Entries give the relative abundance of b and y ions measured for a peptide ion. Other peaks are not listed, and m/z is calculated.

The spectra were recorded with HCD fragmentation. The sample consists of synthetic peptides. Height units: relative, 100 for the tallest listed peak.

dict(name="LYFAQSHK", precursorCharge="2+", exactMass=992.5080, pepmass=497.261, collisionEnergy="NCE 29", data=[(147.113, 11, "y1"), (277.155, 27, "b2"), (284.172, 8, "y2"), (359.188, 12, "y6 2+"), (371.204, 9, "y3"), (424.223, 3, "b3"), (440.719, 13, "y7 2+"), (495.260, 1, "b4"), (499.262, 7, "y4"), (570.299, 31, "y5"), (717.368, 100, "y6"), (880.431, 24, "y7")])

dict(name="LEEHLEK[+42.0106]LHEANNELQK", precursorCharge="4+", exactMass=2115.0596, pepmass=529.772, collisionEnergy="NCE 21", data=[(147.113, 9, "y1"), (243.134, 18, "b2"), (255.121, 2, "b4 2+"), (275.171, 2, "y2"), (388.255, 36, "y3"), (434.223, 5, "b10 3+"), (457.902, 3, "b11 3+"), (473.235, 2, "y8 2+"), (495.916, 3, "b12 3+"), (509.235, 3, "b4"), (517.298, 8, "y4"), (533.930, 6, "b13 3+"), (536.618, 8, "y13 3+"), (576.944, 9, "b14 3+"), (586.309, 3, "b9 2+"), (625.318, 70, "y15 3+"), (631.341, 5, "y5"), (668.332, 100, "y16 3+"), (683.360, 3, "y11 2+"), (686.349, 2, "b11 2+"), (743.370, 21, "b12 2+"), (745.384, 5, "y6"), (747.881, 7, "y12 2+"), (800.392, 32, "b13 2+"), (804.423, 3, "y13 2+"), (864.913, 15, "b14 2+"), (921.468, 5, "b7")])

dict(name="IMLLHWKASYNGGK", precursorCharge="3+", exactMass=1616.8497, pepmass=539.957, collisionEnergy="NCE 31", data=[(147.113, 5, "y1"), (204.134, 2, "y2"), (245.132, 25, "b2"), (261.156, 5, "y3"), (358.216, 5, "b3"), (375.199, 4, "y4"), (412.717, 2, "y8 2+"), (505.756, 6, "y9 2+"), (538.262, 4, "y5"), (574.286, 55, "y10 2+"), (608.359, 1, "b5"), (625.294, 10, "y6"), (630.828, 28, "y11 2+"), (679.358, 3, "b11 2+"), (687.370, 100, "y12 2+"), (696.331, 22, "y7"), (752.890, 96, "y13 2+"), (824.426, 16, "y8"), (1010.505, 19, "y9"), (1147.564, 5, "y10")])

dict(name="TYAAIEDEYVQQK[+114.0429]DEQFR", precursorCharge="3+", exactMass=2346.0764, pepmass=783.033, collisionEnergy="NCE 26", data=[(175.119, 8, "y1"), (265.118, 72, "b2"), (322.187, 11, "y2"), (336.155, 48, "b3"), (407.193, 22, "b4"), (450.246, 8, "y3"), (579.289, 15, "y4"), (596.789, 8, "y8 2+"), (646.323, 7, "y9 2+"), (694.315, 23, "y5"), (849.890, 17, "y12 2+"), (914.411, 50, "y13 2+"), (936.453, 26, "y6"), (970.953, 48, "y14 2+"), (1006.471, 52, "y15 2+"), (1041.990, 100, "y16 2+"), (1064.512, 36, "y7"), (1192.571, 53, "y8"), (1291.639, 25, "y9"), (1454.702, 9, "y10")])

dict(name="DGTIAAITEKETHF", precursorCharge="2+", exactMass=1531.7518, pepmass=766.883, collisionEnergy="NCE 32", data=[(166.086, 15, "y1"), (173.056, 5, "b2"), (274.103, 100, "b3"), (303.145, 33, "y2"), (387.187, 20, "b4"), (404.193, 21, "y3"), (446.214, 5, "y7 2+"), (458.225, 21, "b5"), (502.756, 4, "y8 2+"), (529.262, 23, "b6"), (533.235, 14, "y4"), (538.275, 10, "y9 2+"), (573.793, 23, "y10 2+"), (630.335, 17, "y11 2+"), (642.346, 4, "b7"), (661.330, 23, "y5"), (680.859, 4, "y12 2+"), (684.344, 12, "b13 2+"), (709.370, 7, "y13 2+"), (743.393, 10, "b8"), (790.373, 15, "y6"), (891.421, 65, "y7"), (1004.505, 48, "y8"), (1075.542, 53, "y9"), (1129.573, 7, "b11"), (1146.579, 56, "y10"), (1230.621, 7, "b12"), (1259.663, 5, "y11")])

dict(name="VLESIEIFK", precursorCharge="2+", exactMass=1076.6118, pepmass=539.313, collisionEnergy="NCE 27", data=[(147.113, 2, "y1"), (213.160, 36, "b2"), (294.181, 6, "y2"), (342.202, 4, "b3"), (407.265, 4, "y3"), (489.779, 4, "y8 2+"), (536.308, 5, "y4"), (649.392, 4, "y5"), (736.424, 28, "y6"), (865.467, 100, "y7"), (978.551, 19, "y8")])

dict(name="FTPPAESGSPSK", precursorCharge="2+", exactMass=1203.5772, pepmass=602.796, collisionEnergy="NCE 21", data=[(249.123, 5, "b2"), (478.738, 100, "y10 2+"), (859.416, 2, "y9"), (956.468, 10, "y10")])

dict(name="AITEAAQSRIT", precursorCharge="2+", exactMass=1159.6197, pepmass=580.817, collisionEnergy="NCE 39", data=[(120.066, 7, "y1"), (185.128, 100, "b2"), (233.150, 8, "y2"), (286.176, 23, "b3"), (302.674, 2, "y5 2+"), (389.251, 11, "y3"), (415.219, 6, "b4"), (476.283, 40, "y4"), (604.341, 36, "y5"), (675.378, 63, "y6"), (746.416, 90, "y7"), (875.458, 35, "y8"), (928.485, 3, "b9"), (976.506, 65, "y9")])

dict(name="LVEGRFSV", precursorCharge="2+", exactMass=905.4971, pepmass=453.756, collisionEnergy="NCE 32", data=[(118.086, 2, "y1"), (205.118, 2, "y2"), (213.160, 12, "b2"), (565.309, 23, "y5"), (694.352, 100, "y6"), (793.420, 22, "y7")])

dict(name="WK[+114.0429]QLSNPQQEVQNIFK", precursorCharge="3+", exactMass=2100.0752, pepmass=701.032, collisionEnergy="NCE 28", data=[(147.113, 34, "y1"), (261.158, 22, "y4 2+"), (294.181, 56, "y2"), (325.187, 8, "y5 2+"), (407.265, 11, "y3"), (429.224, 13, "b2"), (484.751, 10, "b7 2+"), (521.308, 19, "y4"), (548.780, 13, "b8 2+"), (557.283, 12, "b3"), (612.810, 24, "b9 2+"), (615.828, 100, "y10 2+"), (649.367, 26, "y5"), (670.367, 12, "b4"), (677.331, 11, "b10 2+"), (748.435, 38, "y6"), (757.399, 26, "b5"), (871.442, 78, "b6"), (877.478, 61, "y7"), (1005.536, 69, "y8"), (1133.595, 9, "y9"), (1230.648, 15, "y10")])

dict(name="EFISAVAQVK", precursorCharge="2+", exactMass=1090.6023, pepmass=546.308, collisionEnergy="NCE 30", data=[(147.113, 4, "y1"), (246.181, 6, "y2"), (277.118, 35, "b2"), (374.240, 4, "y3"), (390.202, 3, "b3"), (408.253, 3, "y8 2+"), (445.277, 23, "y4"), (477.234, 1, "b4"), (544.345, 27, "y5"), (615.382, 26, "y6"), (702.414, 100, "y7"), (815.499, 35, "y8")])

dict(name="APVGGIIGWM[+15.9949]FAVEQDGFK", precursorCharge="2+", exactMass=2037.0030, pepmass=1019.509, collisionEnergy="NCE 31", data=[(147.113, 13, "y1"), (169.097, 44, "b2"), (268.166, 17, "b3"), (294.181, 7, "y2"), (325.187, 19, "b4"), (351.203, 40, "y3"), (382.208, 38, "b5"), (466.230, 19, "y4"), (495.293, 100, "b6"), (594.288, 30, "y5"), (608.377, 49, "b7"), (665.398, 14, "b8"), (723.331, 58, "y6"), (772.366, 5, "y13 2+"), (822.399, 35, "y7"), (851.477, 12, "b9"), (885.930, 2, "y16 2+"), (893.436, 30, "y8"), (983.990, 9, "y18 2+"), (998.513, 9, "b10"), (1040.505, 32, "y9"), (1145.581, 5, "b11"), (1187.540, 21, "y10"), (1216.618, 6, "b12"), (1315.687, 4, "b13"), (1373.620, 14, "y11"), (1430.641, 57, "y12"), (1444.729, 2, "b14"), (1543.725, 27, "y13"), (1713.830, 3, "y15"), (1770.852, 5, "y16"), (1869.920, 2, "y17")])

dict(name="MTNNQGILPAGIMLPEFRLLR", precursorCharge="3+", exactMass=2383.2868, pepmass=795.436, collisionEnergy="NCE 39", data=[(175.119, 41, "y1"), (233.095, 14, "b2"), (288.203, 8, "y2"), (401.287, 7, "y3"), (461.181, 8, "b4"), (465.780, 7, "y7 2+"), (587.842, 9, "y9 2+"), (672.895, 12, "y11 2+"), (704.457, 9, "y5"), (708.413, 11, "y12 2+"), (756.940, 100, "y13 2+"), (813.482, 25, "y14 2+"), (898.534, 32, "y16 2+"), (930.552, 18, "y7"), (1019.585, 10, "y18 2+"), (1344.782, 7, "y11"), (1512.872, 13, "y13")])

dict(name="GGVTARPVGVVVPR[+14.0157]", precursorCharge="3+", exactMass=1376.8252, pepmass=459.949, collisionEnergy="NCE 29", data=[(115.050, 1, "b2"), (189.135, 3, "y1"), (214.119, 4, "b3"), (286.187, 6, "y2"), (315.166, 2, "b4"), (385.256, 6, "y3"), (447.761, 1, "b10 2+"), (484.324, 13, "y4"), (496.822, 4, "y9 2+"), (532.340, 24, "y10 2+"), (542.305, 1, "b6"), (582.864, 100, "y11 2+"), (632.398, 5, "y12 2+"), (640.414, 5, "y6"), (738.426, 1, "b8"), (795.447, 5, "b9"), (836.535, 5, "y8"), (894.516, 4, "b10")])